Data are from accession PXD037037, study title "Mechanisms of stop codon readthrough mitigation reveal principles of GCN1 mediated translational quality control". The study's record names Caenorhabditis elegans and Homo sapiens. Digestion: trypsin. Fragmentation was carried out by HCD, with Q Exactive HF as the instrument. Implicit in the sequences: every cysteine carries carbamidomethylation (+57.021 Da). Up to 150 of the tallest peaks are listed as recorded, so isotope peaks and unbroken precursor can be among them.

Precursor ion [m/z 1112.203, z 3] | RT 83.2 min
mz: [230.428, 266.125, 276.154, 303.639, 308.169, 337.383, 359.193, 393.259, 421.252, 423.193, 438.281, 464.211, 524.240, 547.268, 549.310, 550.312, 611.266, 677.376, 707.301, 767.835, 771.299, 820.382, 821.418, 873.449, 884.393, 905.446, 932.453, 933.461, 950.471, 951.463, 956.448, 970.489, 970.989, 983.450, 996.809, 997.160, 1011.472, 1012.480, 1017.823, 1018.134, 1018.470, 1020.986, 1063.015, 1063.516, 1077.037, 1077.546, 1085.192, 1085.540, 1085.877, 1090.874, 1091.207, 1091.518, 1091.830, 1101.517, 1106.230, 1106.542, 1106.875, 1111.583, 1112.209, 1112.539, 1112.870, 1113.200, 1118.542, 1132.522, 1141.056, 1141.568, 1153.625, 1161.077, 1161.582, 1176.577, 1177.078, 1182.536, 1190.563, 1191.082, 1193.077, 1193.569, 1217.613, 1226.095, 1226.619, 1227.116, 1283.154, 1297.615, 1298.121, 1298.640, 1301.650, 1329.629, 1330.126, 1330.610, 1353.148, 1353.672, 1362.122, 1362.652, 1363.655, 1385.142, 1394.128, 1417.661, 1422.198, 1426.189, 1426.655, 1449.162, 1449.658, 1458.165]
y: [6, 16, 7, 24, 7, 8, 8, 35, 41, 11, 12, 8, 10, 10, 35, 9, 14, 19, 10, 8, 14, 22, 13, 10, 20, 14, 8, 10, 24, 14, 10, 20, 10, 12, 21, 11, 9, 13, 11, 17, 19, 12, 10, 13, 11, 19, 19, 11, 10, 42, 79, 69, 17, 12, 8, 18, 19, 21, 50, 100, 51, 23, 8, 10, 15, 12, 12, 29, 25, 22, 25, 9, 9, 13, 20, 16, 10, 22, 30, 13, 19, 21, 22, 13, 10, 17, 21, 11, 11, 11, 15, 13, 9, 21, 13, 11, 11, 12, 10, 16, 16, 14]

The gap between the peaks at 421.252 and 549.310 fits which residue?
That is a gap of 128.058, so it matches glutamine (Q) (residue mass 128.059).

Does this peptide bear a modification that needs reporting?
Yes, modified as follows: oxidation on M27.

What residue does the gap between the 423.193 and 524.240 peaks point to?
The spacing of 101.047 matches threonine (T), whose residue mass is 101.048.

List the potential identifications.
LGLHQQGSEPSYLDRTEQLQAVLCSTM[Oxidation]EK
P(correct): 99%
Next best: none

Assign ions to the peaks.
276.154 is y(2) | 308.169 is int GLH | 359.193 is b(7)-17(2+) | 393.259 is a(4) | 421.252 is b(4) | 423.193 is y(3) | 524.240 is y(4) | 547.268 is y(5)-64 | 549.310 is b(5) | 550.312 is b(5)+i | 611.266 is y(5) | 677.376 is b(6) | 707.301 is y(6)-64 | 771.299 is y(6) | 820.382 is y(7)-64 | 821.418 is b(8) | 884.393 is y(7) | 905.446 is y(15)(2+) | 932.453 is b(9)-18 | 933.461 is b(9)-17 | 950.471 is b(9) | 956.448 is b(17)(2+) | 983.450 is y(8) | 1011.472 is b(18)-18(2+) | 1077.037 is b(19)(2+) | 1077.546 is b(19)(2+)+i | 1090.874 is precursor-64(3+) | 1091.207 is precursor-64(3+)+i | 1106.542 is precursor-17(3+) | 1106.875 is precursor-17(3+)+i | 1112.209 is precursor(3+) | 1112.539 is precursor(3+)+i | 1112.870 is precursor(3+)+2i | 1113.200 is precursor(3+)+3i | 1118.542 is y(10)-64 | 1141.056 is b(20)(2+) | 1161.077 is y(20)-64(2+) | 1161.582 is y(20)-64(2+)+i | 1176.577 is b(21)(2+) | 1177.078 is b(21)(2+)+i | 1182.536 is y(10) | 1193.077 is y(20)(2+) | 1193.569 is y(20)(2+)+i | 1217.613 is b(22)-17(2+) | 1226.095 is b(22)(2+) | 1297.615 is b(12) | 1329.629 is y(23)(2+) | 1330.126 is y(23)(2+)+i | 1353.672 is b(24)-18(2+) | 1362.652 is b(24)(2+) | 1385.142 is y(24)-17(2+) | 1449.162 is y(25)-17(2+) | 1449.658 is y(25)-17(2+)+i

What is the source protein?
WD repeat-containing protein 18 (WDR18, Q9BV38, Homo sapiens), residues 361 to 389.

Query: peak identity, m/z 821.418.
m/z 821.418, ion b(8), the first 8 residues (LGLHQQGS), charge 1+.